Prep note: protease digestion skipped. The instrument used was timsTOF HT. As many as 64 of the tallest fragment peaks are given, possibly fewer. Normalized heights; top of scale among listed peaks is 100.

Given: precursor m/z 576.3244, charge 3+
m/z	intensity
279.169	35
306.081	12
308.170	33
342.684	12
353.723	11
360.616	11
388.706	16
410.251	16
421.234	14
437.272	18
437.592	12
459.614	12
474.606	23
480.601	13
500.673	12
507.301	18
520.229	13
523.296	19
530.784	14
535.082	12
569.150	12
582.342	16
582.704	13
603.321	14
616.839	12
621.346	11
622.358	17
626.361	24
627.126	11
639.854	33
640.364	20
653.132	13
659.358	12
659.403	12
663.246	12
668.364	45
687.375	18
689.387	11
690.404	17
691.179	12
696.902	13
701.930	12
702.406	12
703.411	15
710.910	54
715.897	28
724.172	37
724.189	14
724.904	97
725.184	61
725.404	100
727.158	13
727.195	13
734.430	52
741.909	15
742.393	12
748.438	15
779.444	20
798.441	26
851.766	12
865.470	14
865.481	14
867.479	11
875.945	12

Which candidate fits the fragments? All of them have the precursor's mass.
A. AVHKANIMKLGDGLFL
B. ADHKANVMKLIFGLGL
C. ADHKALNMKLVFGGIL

A - AVHKANIMKLGDGLFL.

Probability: 99%
Interpreted peaks:
279.169	y2
308.170	b3
507.301	b5
582.342	b11++
603.321	y6-H2O
621.346	b6
639.854	b12++
659.358	b13-H2O++
668.364	b13++
715.897	b14-H2O++
724.904	b14++
725.404	b14++ isotope
734.430	b7
798.441	b15++
865.470	b8